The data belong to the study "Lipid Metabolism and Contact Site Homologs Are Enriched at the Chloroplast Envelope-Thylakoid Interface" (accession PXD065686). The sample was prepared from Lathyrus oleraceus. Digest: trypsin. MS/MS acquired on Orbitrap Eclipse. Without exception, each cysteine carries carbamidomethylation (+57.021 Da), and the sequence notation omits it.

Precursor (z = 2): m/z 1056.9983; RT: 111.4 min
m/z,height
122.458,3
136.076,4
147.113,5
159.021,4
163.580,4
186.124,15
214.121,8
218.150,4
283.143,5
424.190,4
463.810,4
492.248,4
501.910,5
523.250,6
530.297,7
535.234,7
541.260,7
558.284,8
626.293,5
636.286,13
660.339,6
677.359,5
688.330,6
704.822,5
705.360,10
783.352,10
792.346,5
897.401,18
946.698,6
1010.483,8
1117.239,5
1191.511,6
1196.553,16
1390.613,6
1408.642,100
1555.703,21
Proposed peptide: NVSSGLFPDWLNFTSDDAK
Estimated confidence: 0.99
Next best: none in contention
Calculated monoisotopic mass: 2111.9800 Da | Mass error: +1.0 ppm | Backbone bonds with an ion: 11 of 18 | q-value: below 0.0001 | Organism: Pisum sativum | Precursor neutral mass: 2111.982 Da | Order not shown by the fragments: N1-V2, S3-L6, P8-D9, S15-D17
Ions assigned: y1 147.11; a2 186.12; b2 214.12; y2 218.15; b3-H2O 283.14; a6 530.30; y5 535.23; b6-NH3 541.26; b6 558.28; PDWLN internal 626.29; y6 636.29; a7 677.36; b7-NH3 688.33; y12(2+) 704.82; b7 705.36; y7 783.35; y8 897.40; y9 1010.48; y10 1196.55; y12-H2O 1390.61; y12 1408.64; y13 1555.70